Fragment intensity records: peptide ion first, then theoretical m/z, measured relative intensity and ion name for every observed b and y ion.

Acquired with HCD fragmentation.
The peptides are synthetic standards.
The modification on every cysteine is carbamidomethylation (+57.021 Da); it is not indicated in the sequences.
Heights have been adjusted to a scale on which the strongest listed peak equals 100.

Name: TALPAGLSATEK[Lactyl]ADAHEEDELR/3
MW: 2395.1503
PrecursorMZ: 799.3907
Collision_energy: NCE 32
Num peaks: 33
173.0921 100 b2
175.1190 44 y1
286.1761 13 b3
288.2030 38 y2
383.2289 2 b4
417.2456 10 y3
454.2660 2 b5
464.2120 3 y7²⁺
499.7305 2 y8²⁺
511.2875 1 b6
532.2725 11 y4
642.3457 37 b13²⁺
692.8206 31 y11²⁺
757.3419 15 y12²⁺
807.8657 16 y13²⁺
843.3843 6 y14²⁺
868.4285 8 b17²⁺
886.9003 47 y15²⁺
927.4166 10 y7
943.4423 9 y16²⁺
971.9531 19 y17²⁺
998.4537 14 y8
1007.4716 22 y18²⁺
1055.9980 90 y19²⁺
1111.5266 6 b21²⁺
1112.5400 8 y20²⁺
1113.4807 36 y9
1184.5178 49 y10
1283.6842 2 b13
1384.6339 9 y11
1398.7111 4 b14
1614.7242 10 y13
1772.7933 1 y15

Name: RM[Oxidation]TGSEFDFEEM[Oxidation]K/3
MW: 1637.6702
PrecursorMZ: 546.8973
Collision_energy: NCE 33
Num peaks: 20
147.1128 9 y1
203.0994 1 b3²⁺
212.0990 1 y3²⁺
231.6101 2 b4²⁺
275.1261 2 b5²⁺
294.1482 18 y2
304.1438 6 b2
350.1545 6 y5²⁺
423.1908 11 y3
462.2129 16 b4
481.2022 1 y7²⁺
549.2449 27 b5
552.2334 24 y4
678.2875 100 b6
699.3018 33 y5
814.3287 30 y6
825.3560 8 b7
940.3829 20 b8
961.3972 9 y7
1087.4513 1 b9

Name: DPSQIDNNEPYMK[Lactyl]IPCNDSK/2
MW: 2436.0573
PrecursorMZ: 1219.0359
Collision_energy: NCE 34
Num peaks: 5
213.0870 56 b2
300.1190 43 b3
428.1776 100 b4
463.2147 64 y4
541.2617 83 b5

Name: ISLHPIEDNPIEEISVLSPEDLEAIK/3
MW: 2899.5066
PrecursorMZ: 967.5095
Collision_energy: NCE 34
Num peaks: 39
147.1128 8 y1
201.1234 9 b2
260.1969 4 y2
314.2074 1 b3
331.2340 10 y3
451.2664 17 b4
457.7451 4 y8²⁺
460.2766 11 y4
501.2611 2 y9²⁺
510.2614 18 b9²⁺
548.3191 2 b5
558.7878 30 b10²⁺
573.3607 14 y5
615.3299 8 b11²⁺
650.8534 1 y12²⁺
661.4032 5 b6
679.8512 19 b12²⁺
688.3876 7 y6
744.3724 13 b13²⁺
790.4457 5 b7
800.9145 1 b14²⁺
817.4302 4 y7
844.4305 4 b15²⁺
905.4727 10 b8
914.4829 66 y8
1001.5150 82 y9
1019.5156 100 b9
1114.5990 54 y10
1116.5684 14 b10
1213.6675 17 y11
1229.6525 28 b11
1300.6995 35 y12
1358.6951 15 b12
1413.7836 4 y13
1487.7377 17 b13
1542.8262 3 y14
1600.8217 2 b14
1671.8688 4 y15
1687.8538 1 b15

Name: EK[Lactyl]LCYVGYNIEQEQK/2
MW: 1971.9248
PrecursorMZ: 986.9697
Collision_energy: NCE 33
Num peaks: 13
147.1128 7 y1
275.1714 11 y2
330.1660 64 b2
404.2140 8 y3
443.2500 30 b3
532.2725 26 y4
661.3151 36 y5
774.3992 14 y6
888.4421 27 y7
1051.5055 18 y8
1108.5270 100 y9
1207.5953 46 y10
1370.6587 25 y11

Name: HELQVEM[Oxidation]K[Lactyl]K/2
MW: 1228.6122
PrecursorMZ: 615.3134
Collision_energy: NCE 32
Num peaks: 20
147.1128 22 y1
267.1088 100 b2
304.1635 1 b5²⁺
312.1571 1 y4²⁺
347.2289 25 y2
368.6848 1 b6²⁺
380.1928 12 b3
442.2025 4 b7²⁺
494.2643 10 y3
508.2514 15 b4
546.7839 1 y8²⁺
607.3198 24 b5
623.3069 11 y4
722.3753 12 y5
736.3624 10 b6
850.4339 16 y6
883.3978 4 b7
963.5179 38 y7
1083.5139 5 b8
1092.5605 17 y8

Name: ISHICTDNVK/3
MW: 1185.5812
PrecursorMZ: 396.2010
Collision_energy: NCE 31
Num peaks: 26
147.1128 25 y1
169.5948 1 b3²⁺
201.1234 1 b2
226.1368 1 b4²⁺
238.1292 1 y4²⁺
246.1812 6 y2
306.1521 2 b5²⁺
338.1823 43 b3
356.6760 1 b6²⁺
360.2242 13 y3
368.6683 1 y6²⁺
414.1895 1 b7²⁺
425.2104 1 y7²⁺
451.2664 3 b4
471.2109 1 b8²⁺
475.2511 10 y4
493.7398 19 y8²⁺
537.2559 100 y9²⁺
576.2988 19 y5
611.2970 2 b5
712.3447 1 b6
736.3294 32 y6
827.3716 1 b7
849.4135 45 y7
941.4146 2 b8
986.4724 1 y8

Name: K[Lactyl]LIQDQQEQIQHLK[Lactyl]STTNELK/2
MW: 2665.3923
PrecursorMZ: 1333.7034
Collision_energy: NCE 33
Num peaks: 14
147.1128 14 y1
260.1969 28 y2
314.2074 100 b2
427.2915 66 b3
503.2824 26 y4
555.3501 21 b4
705.3777 24 y6
792.4098 57 y7
992.5259 51 y8
1105.6100 18 y9
1183.5953 18 b9
1242.6688 59 y10
1370.7274 28 y11
1674.8810 29 b13

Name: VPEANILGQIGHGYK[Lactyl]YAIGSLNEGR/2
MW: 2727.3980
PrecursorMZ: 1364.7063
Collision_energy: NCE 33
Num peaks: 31
175.1190 19 y1
197.1284 20 b2
232.1404 34 y2
326.1711 18 b3
361.1830 13 y3
475.2259 19 y4
511.2511 62 b5
588.3100 14 y5
624.3351 50 b6
675.3420 15 y6
732.3635 98 y7
737.4192 20 b7
845.4476 25 y8
916.4847 60 y9
922.4993 19 b9
1035.5834 13 b10
1053.0424 23 y19²⁺
1079.5480 40 y10
1109.5844 8 y20²⁺
1202.1244 24 y22²⁺
1229.6637 26 b12
1279.6641 44 y11
1315.1721 23 y24²⁺
1442.7274 23 y12
1499.7489 98 y13
1636.8077 43 y14
1693.8292 100 y15
1806.9133 26 y16
1812.9279 8 b16
1934.9719 11 y17
1991.9934 46 y18

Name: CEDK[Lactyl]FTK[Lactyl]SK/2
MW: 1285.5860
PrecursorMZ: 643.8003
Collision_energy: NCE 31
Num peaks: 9
147.1128 55 y1
234.1448 76 y2
434.2609 52 y3
441.7502 4 y6²⁺
535.3086 91 y4
682.3770 93 y5
882.4931 52 y6
997.5201 100 y7
1126.5626 22 y8

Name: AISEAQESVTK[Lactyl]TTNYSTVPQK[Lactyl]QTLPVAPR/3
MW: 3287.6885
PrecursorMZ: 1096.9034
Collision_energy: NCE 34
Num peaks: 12
175.1190 28 y1
185.1284 6 b2
272.1717 16 y2
343.2088 13 y3
539.3300 52 y5
653.8775 7 y11²⁺
753.4617 11 y7
881.5203 19 y8
1081.6365 13 y9
1209.6949 5 y10
1306.7478 100 y11
1405.8162 7 y12

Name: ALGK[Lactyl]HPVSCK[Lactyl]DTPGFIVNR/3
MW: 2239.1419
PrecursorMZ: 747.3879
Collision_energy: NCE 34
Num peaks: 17
175.1190 10 y1
185.1284 6 b2
242.1499 4 b3
289.1619 6 y2
388.2267 13 b7²⁺
388.2303 13 y3
401.7321 25 y7²⁺
442.2660 4 b4
501.3144 15 y4
579.3250 19 b5
648.3828 13 y5
705.4042 33 y6
775.4461 16 b7
802.4570 100 y7
862.4781 6 b8
903.5047 19 y8
1018.5316 19 y9

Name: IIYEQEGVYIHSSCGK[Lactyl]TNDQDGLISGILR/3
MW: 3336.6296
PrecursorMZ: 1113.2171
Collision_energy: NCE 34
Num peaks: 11
175.1190 89 y1
227.1754 59 b2
458.3085 12 y4
545.3406 46 y5
658.4246 27 y6
828.5302 100 y8
943.5571 30 y9
1071.6157 49 y10
1186.6426 29 y11
1300.6855 26 y12
1401.7333 16 y13

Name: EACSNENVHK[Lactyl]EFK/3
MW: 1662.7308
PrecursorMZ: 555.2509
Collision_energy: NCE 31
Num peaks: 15
147.1128 100 y1
294.1812 96 y2
380.7030 4 y5²⁺
423.2238 25 y3
430.2372 29 y6²⁺
487.2587 16 y7²⁺
551.7800 16 y8²⁺
608.8015 67 y9²⁺
623.3399 59 y4
652.3175 100 y10²⁺
760.3988 64 y5
859.4672 24 y6
973.5101 29 y7
1102.5527 26 y8
1216.5957 1 y9